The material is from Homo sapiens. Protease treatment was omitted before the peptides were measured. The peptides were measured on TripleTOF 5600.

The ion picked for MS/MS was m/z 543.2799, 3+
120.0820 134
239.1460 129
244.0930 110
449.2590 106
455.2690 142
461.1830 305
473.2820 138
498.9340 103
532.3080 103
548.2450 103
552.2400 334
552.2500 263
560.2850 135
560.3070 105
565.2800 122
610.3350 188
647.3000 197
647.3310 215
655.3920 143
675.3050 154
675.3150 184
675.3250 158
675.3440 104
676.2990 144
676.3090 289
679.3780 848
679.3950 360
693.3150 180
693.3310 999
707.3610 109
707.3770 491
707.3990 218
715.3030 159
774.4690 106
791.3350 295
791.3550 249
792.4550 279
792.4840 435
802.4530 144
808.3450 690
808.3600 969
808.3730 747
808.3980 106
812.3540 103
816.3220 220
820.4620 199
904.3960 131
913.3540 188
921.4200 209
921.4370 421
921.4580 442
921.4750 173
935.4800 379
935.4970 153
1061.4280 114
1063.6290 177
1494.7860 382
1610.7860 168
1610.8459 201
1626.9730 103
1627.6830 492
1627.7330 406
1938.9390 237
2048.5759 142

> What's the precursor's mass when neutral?
That works out to 1626.818 Da: (m/z − 1.00728) × 3.

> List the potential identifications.
RKTSSFLDQRFQD, secure, 99%

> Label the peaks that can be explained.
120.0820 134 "imm(F)"
239.1460 129 "?"
244.0930 110 "y2-H2O"
449.2590 106 "?"
455.2690 142 "b4-H2O"
461.1830 305 "?"
473.2820 138 "b4"
498.9340 103 "?"
532.3080 103 "?"
548.2450 103 "y4-NH3"
552.2400 334 "?"
552.2500 263 "?"
560.2850 135 "?"
560.3070 105 "b5"
565.2800 122 "y4"
610.3350 188 "b10²⁺"
647.3000 197 "?"
647.3310 215 "?"
655.3920 143 "?"
675.3050 154 "?"
675.3150 184 "?"
675.3250 158 "y5-H2O"
675.3440 104 "b11-NH3²⁺"
676.2990 144 "?"
676.3090 289 "y5-NH3"
679.3780 848 "?"
679.3950 360 "?"
693.3150 180 "?"
693.3310 999 "y5"
707.3610 109 "?"
707.3770 491 "b6"
707.3990 218 "?"
715.3030 159 "?"
774.4690 106 "?"
791.3350 295 "y6-NH3"
791.3550 249 "?"
792.4550 279 "?"
792.4840 435 "?"
802.4530 144 "b7-H2O"
808.3450 690 "?"
808.3600 969 "y6"
808.3730 747 "?"
808.3980 106 "?"
812.3540 103 "?"
816.3220 220 "?"
820.4620 199 "b7"
904.3960 131 "?"
913.3540 188 "?"
921.4200 209 "?"
921.4370 421 "y7"
921.4580 442 "?"
921.4750 173 "?"
935.4800 379 "?"
935.4970 153 "b8"
1061.4280 114 "?"
1063.6290 177 "?"
1494.7860 382 "b12"
1610.7860 168 "?"
1610.8459 201 "?"
1626.9730 103 "?"
1627.6830 492 "?"
1627.7330 406 "?"
1938.9390 237 "?"
2048.5759 142 "?"

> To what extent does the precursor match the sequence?
Using the theoretical m/z of 543.2777, one obtains an error of +4.0 ppm.